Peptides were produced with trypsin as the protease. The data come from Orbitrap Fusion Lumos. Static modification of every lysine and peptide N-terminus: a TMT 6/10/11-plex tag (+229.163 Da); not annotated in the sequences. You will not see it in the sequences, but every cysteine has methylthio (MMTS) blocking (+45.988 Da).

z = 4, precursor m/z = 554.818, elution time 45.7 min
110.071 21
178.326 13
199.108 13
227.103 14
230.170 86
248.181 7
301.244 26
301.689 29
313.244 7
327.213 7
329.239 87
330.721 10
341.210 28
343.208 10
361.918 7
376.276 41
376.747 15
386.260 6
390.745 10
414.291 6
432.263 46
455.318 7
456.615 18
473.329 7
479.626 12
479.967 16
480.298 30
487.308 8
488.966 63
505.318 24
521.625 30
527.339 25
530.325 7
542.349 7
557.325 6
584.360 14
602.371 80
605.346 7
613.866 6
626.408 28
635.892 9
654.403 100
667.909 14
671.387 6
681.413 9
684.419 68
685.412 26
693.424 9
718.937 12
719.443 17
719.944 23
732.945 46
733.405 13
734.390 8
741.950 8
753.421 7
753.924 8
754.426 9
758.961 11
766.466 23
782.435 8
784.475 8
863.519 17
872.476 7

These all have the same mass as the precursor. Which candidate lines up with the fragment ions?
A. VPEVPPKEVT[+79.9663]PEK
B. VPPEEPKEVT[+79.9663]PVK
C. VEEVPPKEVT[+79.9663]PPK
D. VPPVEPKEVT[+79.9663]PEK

VPEVPPKEVT[+79.9663]PEK, listed as A.

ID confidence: firm
What each peak is:
654.403: b4
329.239: b1
230.170: intact tag
602.371: y3
684.419: y8-H3PO4²⁺
732.945: y9-H3PO4²⁺
376.276: y1
521.625: y9³⁺
301.689: y3²⁺
626.408: a4
685.412: y4-H3PO4
301.244: a1
527.339: a3
505.318: y2
227.103: int. PE
584.360: y3-H2O
667.909: b8²⁺
733.405: y8²⁺
199.108: int. PE-CO
758.961: b10-H3PO4²⁺
343.208: y4-H3PO4²⁺
635.892: y7-H3PO4²⁺
681.413: int. PPKE
784.475: y5-H3PO4
487.308: y2-H2O
530.325: precursor-H3PO4⁴⁺
455.318: int. PK